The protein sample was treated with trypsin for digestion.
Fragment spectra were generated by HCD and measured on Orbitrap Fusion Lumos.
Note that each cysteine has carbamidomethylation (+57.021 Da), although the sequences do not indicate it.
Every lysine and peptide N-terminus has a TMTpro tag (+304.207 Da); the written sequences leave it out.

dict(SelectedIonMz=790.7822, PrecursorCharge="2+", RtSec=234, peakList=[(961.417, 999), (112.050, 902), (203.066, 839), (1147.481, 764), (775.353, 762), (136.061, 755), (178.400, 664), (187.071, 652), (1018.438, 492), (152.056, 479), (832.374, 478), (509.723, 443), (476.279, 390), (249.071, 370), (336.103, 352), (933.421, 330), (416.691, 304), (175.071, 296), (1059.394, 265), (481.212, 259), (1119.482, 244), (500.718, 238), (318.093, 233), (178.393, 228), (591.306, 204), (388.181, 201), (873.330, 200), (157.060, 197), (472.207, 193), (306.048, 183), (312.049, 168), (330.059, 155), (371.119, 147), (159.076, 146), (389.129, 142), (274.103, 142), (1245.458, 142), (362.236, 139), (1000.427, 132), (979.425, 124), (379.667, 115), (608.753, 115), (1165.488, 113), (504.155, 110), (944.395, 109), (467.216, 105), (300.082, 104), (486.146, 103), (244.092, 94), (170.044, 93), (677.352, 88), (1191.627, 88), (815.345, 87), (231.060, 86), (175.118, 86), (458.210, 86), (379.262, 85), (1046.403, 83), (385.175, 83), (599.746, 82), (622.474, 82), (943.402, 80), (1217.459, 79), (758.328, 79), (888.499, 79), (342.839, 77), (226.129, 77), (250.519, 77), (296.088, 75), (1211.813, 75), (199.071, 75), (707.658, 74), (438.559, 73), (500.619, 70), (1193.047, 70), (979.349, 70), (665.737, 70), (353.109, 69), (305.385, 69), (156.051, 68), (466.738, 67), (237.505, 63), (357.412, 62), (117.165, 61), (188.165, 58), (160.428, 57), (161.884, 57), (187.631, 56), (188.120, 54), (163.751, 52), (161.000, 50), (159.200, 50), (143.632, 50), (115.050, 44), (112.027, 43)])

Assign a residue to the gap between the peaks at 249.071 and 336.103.
Difference 87.032, in line with serine (S) (residue mass 87.032).

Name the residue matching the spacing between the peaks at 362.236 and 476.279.
The interval measures 114.043 and matches asparagine (N), residue mass 114.043.

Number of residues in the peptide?
12 residues in total.

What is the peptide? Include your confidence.
GNDS(+79.97)DGEGESDD
Match probability: 99%
Close rivals: none

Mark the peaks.
249.071 is y2, 336.103 is y3, 362.236 is b1, 476.279 is b2, 591.306 is b3, 873.330 is b5, 1059.394 is b7, 1245.458 is b9, 231.060 is y2-H2O, 318.093 is y3-H2O, 504.155 is y5-H2O, 775.353 is b5-H3PO4, 832.374 is b6-H3PO4, 961.417 is b7-H3PO4, 1018.438 is b8-H3PO4, 1147.481 is b9-H3PO4, 1217.459 is a9, 244.092 is GEG internal, 274.103 is GES internal, 389.129 is GESD internal